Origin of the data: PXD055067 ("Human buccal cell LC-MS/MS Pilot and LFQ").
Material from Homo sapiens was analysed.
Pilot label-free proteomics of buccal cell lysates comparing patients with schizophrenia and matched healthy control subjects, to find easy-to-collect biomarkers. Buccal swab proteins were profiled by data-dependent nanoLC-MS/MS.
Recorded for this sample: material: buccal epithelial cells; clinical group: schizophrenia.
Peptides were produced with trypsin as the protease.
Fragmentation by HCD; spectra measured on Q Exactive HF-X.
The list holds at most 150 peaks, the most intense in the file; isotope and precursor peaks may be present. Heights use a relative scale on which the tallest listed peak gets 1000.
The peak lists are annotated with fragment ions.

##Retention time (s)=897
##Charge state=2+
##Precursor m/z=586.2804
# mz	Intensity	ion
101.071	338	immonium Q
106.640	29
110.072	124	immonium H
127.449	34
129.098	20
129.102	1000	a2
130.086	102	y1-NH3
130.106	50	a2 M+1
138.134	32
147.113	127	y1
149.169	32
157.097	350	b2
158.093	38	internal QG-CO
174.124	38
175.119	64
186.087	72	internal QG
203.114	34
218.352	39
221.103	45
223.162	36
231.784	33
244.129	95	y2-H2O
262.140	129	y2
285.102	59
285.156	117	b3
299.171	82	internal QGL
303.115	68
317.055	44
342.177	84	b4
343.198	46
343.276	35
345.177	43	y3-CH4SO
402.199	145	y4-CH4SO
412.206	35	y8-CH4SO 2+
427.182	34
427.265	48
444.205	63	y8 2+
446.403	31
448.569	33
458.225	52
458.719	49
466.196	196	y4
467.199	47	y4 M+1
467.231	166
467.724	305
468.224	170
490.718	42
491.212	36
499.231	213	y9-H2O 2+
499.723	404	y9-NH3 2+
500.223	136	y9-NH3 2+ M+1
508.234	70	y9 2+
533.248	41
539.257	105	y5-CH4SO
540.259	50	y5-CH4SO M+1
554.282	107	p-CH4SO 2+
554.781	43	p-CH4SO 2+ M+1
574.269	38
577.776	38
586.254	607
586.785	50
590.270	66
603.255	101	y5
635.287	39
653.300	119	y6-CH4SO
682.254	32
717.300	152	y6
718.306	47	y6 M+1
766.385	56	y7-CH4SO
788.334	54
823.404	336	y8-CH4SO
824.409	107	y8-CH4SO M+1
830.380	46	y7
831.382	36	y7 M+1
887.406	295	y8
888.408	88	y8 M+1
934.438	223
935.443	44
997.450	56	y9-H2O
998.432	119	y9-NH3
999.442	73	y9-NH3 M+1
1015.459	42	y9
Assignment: GVQGLNHGM(+15.99)DK - almost certain
Modifications: oxidation on M9 | Monoisotopic mass: 1170.5452 Da | Error: +0.9 ppm | Explained intensity: 68% | Backbone bonds with an ion: 8 of 10 | From protein: Suprabasin (SBSN, Q6UWP8) | Residues: 86-96 | Organism: Homo sapiens